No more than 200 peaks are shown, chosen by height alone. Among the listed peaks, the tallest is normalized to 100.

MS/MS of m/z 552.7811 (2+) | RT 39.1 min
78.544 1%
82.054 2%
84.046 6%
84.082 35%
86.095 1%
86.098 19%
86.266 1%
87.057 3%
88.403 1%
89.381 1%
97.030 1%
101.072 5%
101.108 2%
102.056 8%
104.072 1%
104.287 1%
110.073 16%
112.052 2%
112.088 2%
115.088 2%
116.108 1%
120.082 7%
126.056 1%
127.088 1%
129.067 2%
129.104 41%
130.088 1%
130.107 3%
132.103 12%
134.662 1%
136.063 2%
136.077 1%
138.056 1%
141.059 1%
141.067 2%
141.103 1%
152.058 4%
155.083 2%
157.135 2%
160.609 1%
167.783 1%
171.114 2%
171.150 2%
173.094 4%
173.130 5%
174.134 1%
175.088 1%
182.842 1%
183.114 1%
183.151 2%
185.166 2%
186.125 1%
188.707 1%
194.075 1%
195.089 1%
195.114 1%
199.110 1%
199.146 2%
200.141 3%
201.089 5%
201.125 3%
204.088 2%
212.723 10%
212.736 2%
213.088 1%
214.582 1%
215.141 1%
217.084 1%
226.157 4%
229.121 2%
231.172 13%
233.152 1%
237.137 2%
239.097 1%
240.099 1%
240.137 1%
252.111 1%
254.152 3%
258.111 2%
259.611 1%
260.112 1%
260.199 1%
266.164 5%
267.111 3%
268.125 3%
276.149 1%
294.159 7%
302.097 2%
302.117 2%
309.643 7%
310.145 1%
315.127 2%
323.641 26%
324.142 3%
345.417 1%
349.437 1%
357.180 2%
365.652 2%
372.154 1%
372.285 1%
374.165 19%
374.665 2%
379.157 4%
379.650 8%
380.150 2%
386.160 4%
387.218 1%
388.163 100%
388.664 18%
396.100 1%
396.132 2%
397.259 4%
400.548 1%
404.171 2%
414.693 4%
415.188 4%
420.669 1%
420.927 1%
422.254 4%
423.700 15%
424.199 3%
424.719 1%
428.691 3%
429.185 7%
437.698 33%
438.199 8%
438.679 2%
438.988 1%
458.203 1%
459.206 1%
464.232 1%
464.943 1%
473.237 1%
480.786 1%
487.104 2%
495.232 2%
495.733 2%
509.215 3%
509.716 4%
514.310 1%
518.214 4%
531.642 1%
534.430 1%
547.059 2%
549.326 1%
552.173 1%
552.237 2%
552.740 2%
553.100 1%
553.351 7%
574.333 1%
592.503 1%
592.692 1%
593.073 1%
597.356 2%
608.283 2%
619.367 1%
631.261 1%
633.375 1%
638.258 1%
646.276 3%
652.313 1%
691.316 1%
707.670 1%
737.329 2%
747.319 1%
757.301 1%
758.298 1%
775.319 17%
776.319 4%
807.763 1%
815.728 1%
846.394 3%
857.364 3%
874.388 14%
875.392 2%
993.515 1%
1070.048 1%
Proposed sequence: HEHNQEVVL
Match probability: 99%
Runners-up: none found
PTMs: none | Theoretical neutral mass: 1103.5360 Da | Precursor error: +10.6 ppm | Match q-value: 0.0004 | Protein match: G kinase-anchoring protein 1 (GKAP1, Q5VSY0) | Observed mass: 1103.548 Da | Order taken from the database: H1-E2
Peaks accounted for:
84.05	Imm-E-H2O
86.10	Imm-L/I
87.06	Imm-N
101.07	Imm-Q
102.06	Imm-E
110.07	Imm-H
132.10	y1
171.15	int VV-CO
199.15	int VV
201.13	int EV-CO
229.12	int EV
231.17	y2
240.10	int QE-H2O
252.11	int HN
258.11	int QE
259.61	b4^2+
267.11	b2
315.13	b5-NH3^2+
323.64	b5^2+
324.14	b5^2+ isotope
357.18	int QEV
372.15	int NQE
379.16	b6-H2O^2+
379.65	b6-NH3^2+
380.15	b6-NH3^2+ isotope
386.16	b3-H2O
388.16	b6^2+
388.66	b6^2+ isotope
404.17	b3
428.69	b7-H2O^2+
429.19	b7-NH3^2+
437.70	b7^2+
438.20	b7^2+ isotope
509.22	int EHNQ
518.21	b4
646.28	b5
747.32	a6
757.30	b6-H2O
758.30	b6-NH3
775.32	b6
776.32	b6 isotope
846.39	a7
857.36	b7-NH3
874.39	b7
875.39	b7 isotope

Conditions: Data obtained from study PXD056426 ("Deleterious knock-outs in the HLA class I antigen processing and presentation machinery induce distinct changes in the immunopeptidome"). The origin of the sample is Homo sapiens. Conditions of this sample: strain: HAP1; material: cultured cells; extract: HLA class I immunopeptides (W6/32 immunoprecipitation). Note that the peptides were measured with no protease digestion. Instrument used: Q Exactive HF. Fragmentation used: HCD.